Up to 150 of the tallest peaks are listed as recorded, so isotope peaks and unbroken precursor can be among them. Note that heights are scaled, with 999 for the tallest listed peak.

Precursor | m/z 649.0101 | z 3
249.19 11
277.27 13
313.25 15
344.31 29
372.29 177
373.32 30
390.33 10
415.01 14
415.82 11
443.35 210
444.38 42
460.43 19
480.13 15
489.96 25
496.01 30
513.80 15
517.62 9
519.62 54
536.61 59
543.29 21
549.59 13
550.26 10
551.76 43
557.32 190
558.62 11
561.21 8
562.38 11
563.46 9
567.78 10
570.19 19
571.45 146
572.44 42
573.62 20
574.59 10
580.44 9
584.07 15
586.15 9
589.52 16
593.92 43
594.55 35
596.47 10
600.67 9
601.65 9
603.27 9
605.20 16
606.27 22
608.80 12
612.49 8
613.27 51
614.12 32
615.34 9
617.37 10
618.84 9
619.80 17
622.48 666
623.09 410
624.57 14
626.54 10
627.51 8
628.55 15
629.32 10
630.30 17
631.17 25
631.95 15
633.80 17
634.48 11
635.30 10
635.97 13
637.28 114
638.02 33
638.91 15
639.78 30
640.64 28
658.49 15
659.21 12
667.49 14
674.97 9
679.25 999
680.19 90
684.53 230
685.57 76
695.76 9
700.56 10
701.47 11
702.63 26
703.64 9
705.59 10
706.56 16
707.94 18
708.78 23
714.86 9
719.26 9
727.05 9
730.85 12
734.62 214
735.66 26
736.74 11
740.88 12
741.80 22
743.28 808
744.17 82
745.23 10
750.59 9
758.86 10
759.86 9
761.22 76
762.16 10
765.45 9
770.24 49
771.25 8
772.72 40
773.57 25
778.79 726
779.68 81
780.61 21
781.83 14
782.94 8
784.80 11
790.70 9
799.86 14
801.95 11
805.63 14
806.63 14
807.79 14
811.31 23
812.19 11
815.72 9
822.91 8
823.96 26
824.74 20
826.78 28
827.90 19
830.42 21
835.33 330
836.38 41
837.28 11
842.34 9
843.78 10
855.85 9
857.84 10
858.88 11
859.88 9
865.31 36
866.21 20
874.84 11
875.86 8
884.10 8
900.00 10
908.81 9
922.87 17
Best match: EFLAQLGDLQQTHVFAK 99%
Modifications: none
Calculated monoisotopic mass: 1944.0105 Da
Error: -1.0 ppm
Share of listed intensity explained: 59%
Bond coverage: 6 of 16
Peak labels:
830.42	y7
593.92	y10^2+
679.25	y12^2+
743.28	y13^2+
778.79	y14^2+
835.33	y15^2+
557.32	y15^3+
372.29	b3-18
443.35	b4-18
571.45	b5-18
622.48	y11^2+ or b11^2+
684.53	y6-18 or b6-18
373.32	b3-18 isotope
444.38	b4-18 isotope
572.44	b5-18 isotope

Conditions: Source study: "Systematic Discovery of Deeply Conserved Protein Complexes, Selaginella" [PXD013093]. Sample: Selaginella moellendorffii. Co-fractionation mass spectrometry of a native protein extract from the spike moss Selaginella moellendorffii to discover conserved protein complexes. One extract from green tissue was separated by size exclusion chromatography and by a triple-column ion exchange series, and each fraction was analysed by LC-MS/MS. Proteins were cut into peptides with trypsin. The spectra were recorded on Orbitrap Fusion Lumos. Fragment m/z values are accurate only to about 0.5.